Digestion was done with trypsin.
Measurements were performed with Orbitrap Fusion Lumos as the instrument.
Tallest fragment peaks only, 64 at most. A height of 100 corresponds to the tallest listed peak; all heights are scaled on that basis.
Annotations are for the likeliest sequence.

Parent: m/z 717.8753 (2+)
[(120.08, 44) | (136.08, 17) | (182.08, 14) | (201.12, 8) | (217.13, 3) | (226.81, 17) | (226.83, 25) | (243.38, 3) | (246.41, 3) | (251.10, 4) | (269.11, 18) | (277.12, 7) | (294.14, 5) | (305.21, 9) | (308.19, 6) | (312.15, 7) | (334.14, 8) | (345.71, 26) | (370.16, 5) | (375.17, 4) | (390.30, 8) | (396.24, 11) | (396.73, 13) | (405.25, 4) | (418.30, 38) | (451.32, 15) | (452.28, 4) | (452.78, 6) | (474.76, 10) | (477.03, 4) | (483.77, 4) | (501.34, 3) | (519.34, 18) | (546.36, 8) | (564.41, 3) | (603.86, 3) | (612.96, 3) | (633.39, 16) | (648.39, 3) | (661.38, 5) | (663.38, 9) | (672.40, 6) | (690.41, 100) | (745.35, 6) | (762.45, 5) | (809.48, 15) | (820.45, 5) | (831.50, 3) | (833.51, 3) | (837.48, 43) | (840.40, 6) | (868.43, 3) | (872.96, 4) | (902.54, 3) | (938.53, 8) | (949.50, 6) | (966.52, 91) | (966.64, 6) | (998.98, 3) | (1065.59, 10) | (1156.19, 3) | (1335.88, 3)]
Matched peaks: 690.41: b4+, 966.52: b6+, 120.08: imm F, 837.48: b5+, 418.30: b1+, 269.11: y2+, 519.34: b2+, 136.08: imm Y, 633.39: b3+, 809.48: a5+, 182.08: y1+, 1065.59: b7+, 305.21: intact tag, 938.53: a6+, 334.14: int. GFE, 390.30: a1+, 201.12: int. VT, 277.12: int. FE, 949.50: b6-NH3+, 672.40: b4-H2O+, 745.35: y6+, 820.45: b5-NH3+, 370.16: y3+, 251.10: y2-H2O+, 501.34: b2-H2O+
Putative IDs:
1) [+304.2071]-LTNGFEVTSY (very strong)
Modified residues: a TMTpro tag on the N-terminus | Chemical formula: C59[13C]7H100N12[15N]2O21 | Intensity explained: 67% | Cleavages seen: 9 of 9 | Measured neutral mass: 1433.736 Da | Residues whose order the peaks leave open: none